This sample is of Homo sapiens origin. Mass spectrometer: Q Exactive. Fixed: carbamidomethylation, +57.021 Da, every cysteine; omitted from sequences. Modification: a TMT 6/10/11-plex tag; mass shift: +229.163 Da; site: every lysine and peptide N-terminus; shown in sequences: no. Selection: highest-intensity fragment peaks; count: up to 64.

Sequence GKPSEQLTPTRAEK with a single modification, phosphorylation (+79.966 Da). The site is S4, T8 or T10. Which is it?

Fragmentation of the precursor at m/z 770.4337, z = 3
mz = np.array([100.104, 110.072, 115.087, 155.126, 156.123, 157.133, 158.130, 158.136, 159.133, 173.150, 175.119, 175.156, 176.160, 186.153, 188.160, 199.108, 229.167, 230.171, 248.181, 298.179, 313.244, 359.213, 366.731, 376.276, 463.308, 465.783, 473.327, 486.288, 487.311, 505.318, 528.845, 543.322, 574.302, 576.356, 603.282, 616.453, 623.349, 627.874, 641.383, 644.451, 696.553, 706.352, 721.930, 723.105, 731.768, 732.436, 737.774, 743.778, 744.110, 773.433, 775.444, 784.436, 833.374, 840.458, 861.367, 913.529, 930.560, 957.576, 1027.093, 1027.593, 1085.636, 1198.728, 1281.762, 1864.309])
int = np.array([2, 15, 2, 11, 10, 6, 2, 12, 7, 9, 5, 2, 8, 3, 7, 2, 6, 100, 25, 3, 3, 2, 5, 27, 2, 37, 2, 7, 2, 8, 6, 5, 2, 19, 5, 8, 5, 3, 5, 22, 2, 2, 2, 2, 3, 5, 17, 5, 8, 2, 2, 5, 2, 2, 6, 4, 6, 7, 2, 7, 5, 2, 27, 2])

It is on T8, making the peptide GKPSEQLT[+79.9663]PTRAEK. Localization to T8 is in line with y6^2 at 465.783 and y6 at 930.560; localization to T10 is not. A modification at T8 accounts for b6^2 at 543.322, b5 at 957.576 and b6 at 1085.636, whereas one at S4 does not.

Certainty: 99%
Peaks accounted for:
y1 +K: 376.276
y2 +E: 505.318
y3 +A: 576.356
y4^2 +R: 366.731
y6 +PT: 930.560
y6^2: 465.783
b2 +GK: 644.451
b5 +PSE: 957.576
b6 +Q: 1085.636
b6^2: 543.322
b7 +L: 1198.728
y2-18: 487.311
y6-17: 913.529
y9-98^2: 627.874
y12-98^2: 784.436
b8-98: 1281.762
b8-98^2: 641.383
a2: 616.453
parent-98^3: 737.774
internal PT: 199.108
cleaved tag: 230.171